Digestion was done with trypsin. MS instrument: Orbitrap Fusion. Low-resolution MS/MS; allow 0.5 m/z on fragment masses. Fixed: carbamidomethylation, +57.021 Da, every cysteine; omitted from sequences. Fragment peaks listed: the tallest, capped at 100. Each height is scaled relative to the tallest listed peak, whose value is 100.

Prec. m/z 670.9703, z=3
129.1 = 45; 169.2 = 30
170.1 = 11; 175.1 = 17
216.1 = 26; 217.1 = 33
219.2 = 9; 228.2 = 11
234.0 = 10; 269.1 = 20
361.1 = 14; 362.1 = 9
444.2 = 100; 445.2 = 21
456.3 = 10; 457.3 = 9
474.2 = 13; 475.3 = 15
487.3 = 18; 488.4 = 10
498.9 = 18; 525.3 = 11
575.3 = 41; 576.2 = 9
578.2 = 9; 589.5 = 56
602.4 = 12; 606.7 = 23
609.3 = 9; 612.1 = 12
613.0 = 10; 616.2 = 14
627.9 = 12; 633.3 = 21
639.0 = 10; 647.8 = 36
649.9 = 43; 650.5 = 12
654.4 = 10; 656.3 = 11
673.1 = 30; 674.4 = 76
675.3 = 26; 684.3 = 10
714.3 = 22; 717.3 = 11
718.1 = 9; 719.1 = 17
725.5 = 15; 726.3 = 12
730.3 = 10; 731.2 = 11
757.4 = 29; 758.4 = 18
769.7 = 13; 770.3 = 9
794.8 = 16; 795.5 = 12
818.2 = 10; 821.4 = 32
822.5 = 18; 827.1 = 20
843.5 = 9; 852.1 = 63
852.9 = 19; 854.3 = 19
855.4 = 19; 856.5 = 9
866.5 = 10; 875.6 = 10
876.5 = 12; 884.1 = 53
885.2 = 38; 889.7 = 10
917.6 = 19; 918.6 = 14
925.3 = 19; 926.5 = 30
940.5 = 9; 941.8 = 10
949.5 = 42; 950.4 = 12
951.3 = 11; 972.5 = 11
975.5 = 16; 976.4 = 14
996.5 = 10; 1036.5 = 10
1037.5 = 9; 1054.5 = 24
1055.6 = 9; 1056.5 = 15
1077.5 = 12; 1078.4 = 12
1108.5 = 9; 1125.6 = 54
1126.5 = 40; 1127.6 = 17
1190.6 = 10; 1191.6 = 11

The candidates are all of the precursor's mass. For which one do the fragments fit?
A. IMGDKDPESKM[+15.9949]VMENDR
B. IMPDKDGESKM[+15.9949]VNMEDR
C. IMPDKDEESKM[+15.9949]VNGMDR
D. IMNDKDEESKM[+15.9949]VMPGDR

D.

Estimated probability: 99%
Labelled peaks: y1 175.1 | a2 217.1 | y4 444.2 | y4 M+1 445.2 | b4-H2O 456.3 | b4 474.2 | y8++ 475.3 | y5 575.3 | y5 M+1 576.2 | b5 602.4 | y11++ 647.8 | y6-H2O 656.3 | y6 674.4 | y6 M+1 675.3 | b12++ 719.1 | y13++ 769.7 | y7 821.4 | y7 M+1 822.5 | y14++ 827.1 | y15++ 884.1 | y8 or y16++ 949.5 | b8 975.5 | y9 1036.5 | b10 1190.6